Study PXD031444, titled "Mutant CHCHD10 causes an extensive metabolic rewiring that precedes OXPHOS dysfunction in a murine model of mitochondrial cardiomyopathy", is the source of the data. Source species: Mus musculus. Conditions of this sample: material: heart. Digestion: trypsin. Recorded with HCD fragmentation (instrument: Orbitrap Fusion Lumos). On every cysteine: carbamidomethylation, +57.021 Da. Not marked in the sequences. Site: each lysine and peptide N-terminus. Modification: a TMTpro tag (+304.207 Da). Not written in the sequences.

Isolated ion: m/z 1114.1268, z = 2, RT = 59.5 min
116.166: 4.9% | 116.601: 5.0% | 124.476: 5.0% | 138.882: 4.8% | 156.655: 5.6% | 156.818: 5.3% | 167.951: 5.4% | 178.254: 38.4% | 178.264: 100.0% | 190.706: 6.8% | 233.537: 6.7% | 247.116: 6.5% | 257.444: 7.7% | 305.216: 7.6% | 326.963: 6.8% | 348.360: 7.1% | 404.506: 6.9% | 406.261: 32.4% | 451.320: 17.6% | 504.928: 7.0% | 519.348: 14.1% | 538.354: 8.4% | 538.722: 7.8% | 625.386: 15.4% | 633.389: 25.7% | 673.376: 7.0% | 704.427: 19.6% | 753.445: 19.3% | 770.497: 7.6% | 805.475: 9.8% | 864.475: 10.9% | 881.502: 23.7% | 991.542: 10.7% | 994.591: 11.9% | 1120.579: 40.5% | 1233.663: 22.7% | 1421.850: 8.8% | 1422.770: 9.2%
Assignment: TLNATGEEIIQQSSK
Conf.: firm
Runners-up: n/a
Precursor mass error: +1.7 ppm; Explained intensity: 53%; Bond coverage: 13 of 14; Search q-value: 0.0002; Protein's organism: Mus musculus; Precursor neutral mass: 2226.239 Da; Residues the ladder does not order: G6-E7
Fragment ions:
451.320 y1+
538.354 y2+
625.386 y3+
753.445 y4+
881.502 y5+
994.591 y6+
1422.770 y10+
406.261 b1+
519.348 b2+
633.389 b3+
704.427 b4+
805.475 b5+
991.542 b7+
1120.579 b8+
1233.663 b9+
864.475 y5-NH3+
305.216 whole tag